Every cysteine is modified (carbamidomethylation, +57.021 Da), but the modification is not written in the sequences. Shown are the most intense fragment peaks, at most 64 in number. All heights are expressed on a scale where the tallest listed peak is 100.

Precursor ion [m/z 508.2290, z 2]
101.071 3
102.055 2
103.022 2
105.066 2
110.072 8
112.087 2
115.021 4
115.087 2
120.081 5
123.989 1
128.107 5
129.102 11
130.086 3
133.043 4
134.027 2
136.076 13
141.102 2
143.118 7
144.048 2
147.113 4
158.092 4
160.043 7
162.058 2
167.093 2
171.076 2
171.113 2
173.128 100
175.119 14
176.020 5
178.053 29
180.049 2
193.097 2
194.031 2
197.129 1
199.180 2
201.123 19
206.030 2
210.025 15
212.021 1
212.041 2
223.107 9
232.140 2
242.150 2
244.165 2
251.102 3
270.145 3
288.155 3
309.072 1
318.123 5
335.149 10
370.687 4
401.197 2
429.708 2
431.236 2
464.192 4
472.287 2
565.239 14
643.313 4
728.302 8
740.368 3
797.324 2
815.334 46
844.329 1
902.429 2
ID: SISYTECR
How sure: 99%
Modified residues: only the fixed ones; Chemical formula: C41H66N12O16S; Monoisotopic mass: 1014.4440 Da; Matched intensity: 61%; Backbone bonds with an ion: 6 of 7; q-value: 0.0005
Interpreted peaks:
102.06,immonium E
112.09,immonium R-NH3
133.04,immonium C(cam)
136.08,immonium Y
158.09,y1-NH3+
173.13,a2+
175.12,y1+
201.12,b2+
223.11,internal SY-CO
251.10,internal SY
270.15,b3-H2O+
288.16,b3+
318.12,y2-NH3+
335.15,y2+
464.19,y3+
565.24,y4+
728.30,y5+
797.32,y6-H2O+
815.33,y6+

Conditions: Species sampled: Macrostomum lignano. Conditions of this sample: strain: DV1; material: adhesive footprints. Enzyme used for proteolysis: trypsin. These are HCD spectra acquired on Q Exactive.